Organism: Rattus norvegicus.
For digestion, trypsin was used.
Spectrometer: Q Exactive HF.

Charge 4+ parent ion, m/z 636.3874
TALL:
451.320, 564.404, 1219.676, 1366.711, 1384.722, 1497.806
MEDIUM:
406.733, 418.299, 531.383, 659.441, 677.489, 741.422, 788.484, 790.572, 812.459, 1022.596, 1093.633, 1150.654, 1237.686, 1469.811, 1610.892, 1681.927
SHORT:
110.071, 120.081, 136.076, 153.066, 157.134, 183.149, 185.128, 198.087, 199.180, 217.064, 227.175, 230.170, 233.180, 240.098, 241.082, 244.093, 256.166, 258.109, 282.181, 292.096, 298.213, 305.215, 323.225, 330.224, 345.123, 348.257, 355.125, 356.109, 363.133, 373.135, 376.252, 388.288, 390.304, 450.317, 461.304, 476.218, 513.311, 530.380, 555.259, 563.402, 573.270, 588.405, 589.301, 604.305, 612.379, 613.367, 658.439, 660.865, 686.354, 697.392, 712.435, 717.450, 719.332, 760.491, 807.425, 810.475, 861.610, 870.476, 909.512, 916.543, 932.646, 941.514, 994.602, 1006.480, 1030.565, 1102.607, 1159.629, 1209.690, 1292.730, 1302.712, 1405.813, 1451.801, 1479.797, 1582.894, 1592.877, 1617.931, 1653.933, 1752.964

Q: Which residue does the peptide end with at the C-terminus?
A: Residue: lysine (K).

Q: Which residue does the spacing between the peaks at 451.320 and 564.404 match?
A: It works out to 113.084, which fits leucine or isoleucine (L/I) (residue mass 113.084).

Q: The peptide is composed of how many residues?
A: A total of 19 residues.

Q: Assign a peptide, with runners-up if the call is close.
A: (+304.21)-AHVEAPIAGSM(+15.99)ILAAILLK(+304.21) (prob. 0.99)

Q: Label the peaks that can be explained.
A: imm(H) = 110.071 | int IA-CO = 157.134 | int IA = 185.128 | int IL-CO = 199.180 | int IL = 227.175 | int LAA = 256.166 | int API = 282.181 | int GSM(+15.99) = 292.096 | int ILA = 298.213 | intact tag = 305.215 | a1+ = 348.257 | int AGSM(+15.99) = 363.133 | b1+ = 376.252 | b5++ = 406.733 | y1+ = 451.320 | b2+ = 513.311 | y2+ = 564.404 | int PIAGSM(+15.99) = 573.270 | b3+ = 612.379 | y3+ = 677.489 | b4+ = 741.422 | y4+ = 790.572 | b5+ = 812.459 | y5+ = 861.610 | b6+ = 909.512 | y6+ = 932.646 | a7+ = 994.602 | b7+ = 1022.596 | b8+ = 1093.633 | b9+ = 1150.654 | a10+ = 1209.690 | b10-H2O+ = 1219.676 | b10+ = 1237.686 | b11-H2O+ = 1366.711 | b11+ = 1384.722 | a12+ = 1469.811 | b12-H2O+ = 1479.797 | b12+ = 1497.806 | a13+ = 1582.894 | b13-H2O+ = 1592.877 | b13+ = 1610.892 | b14-CH4SO+ = 1617.931 | a14+ = 1653.933 | b14+ = 1681.927 | b15+ = 1752.964

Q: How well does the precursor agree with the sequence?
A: The deviation from the calculated m/z of 636.3876 is -0.3 ppm.

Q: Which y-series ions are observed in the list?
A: y1, y2, y3, y4, y5 and y6.

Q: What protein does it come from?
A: NADH-ubiquinone oxidoreductase chain 4 (Mt-nd4, P05508), residues 219 to 237 (not unique: other genes encoding it, 2).